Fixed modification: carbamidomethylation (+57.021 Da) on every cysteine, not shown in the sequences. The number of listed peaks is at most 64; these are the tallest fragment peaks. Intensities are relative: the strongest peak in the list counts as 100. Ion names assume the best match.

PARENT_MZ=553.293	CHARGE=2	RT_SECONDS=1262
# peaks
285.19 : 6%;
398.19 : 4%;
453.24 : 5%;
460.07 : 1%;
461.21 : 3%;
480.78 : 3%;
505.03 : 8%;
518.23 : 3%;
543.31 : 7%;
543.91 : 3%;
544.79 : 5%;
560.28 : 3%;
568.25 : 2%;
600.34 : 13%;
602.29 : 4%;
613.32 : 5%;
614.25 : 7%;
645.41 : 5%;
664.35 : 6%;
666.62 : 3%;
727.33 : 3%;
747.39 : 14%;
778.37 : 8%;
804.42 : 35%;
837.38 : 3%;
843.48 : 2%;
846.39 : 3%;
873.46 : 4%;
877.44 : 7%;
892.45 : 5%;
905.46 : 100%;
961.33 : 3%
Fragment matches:
ion	m/z
y5	543.31
y6	600.34
y7	747.39
y8	804.42
y9	905.46
y9²⁺	453.24
b9	846.39
precursor-NH3²⁺	544.79
Plausible peptides:
- TVTGFGPGEIK, probability 99%
Formula: C50H80N12O16; Bonds covered: 6 of 10; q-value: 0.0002; From protein: Alpha-1,4 glucan phosphorylase (PDIGIT_LOCUS213, A0A9W4XCY4); Residues: 42-52; Protein's organism: Periconia digitata; Observed mass: 1104.571 Da; Order not shown by the fragments: T1-V2, P7-E9, I10-K11

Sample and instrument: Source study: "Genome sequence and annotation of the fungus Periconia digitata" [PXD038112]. Source organism: Periconia digitata. Sample conditions: strain: Y3 (CNCM I-4278); material: mycelium. Digestion enzyme: trypsin. MS instrument: timsTOF Pro.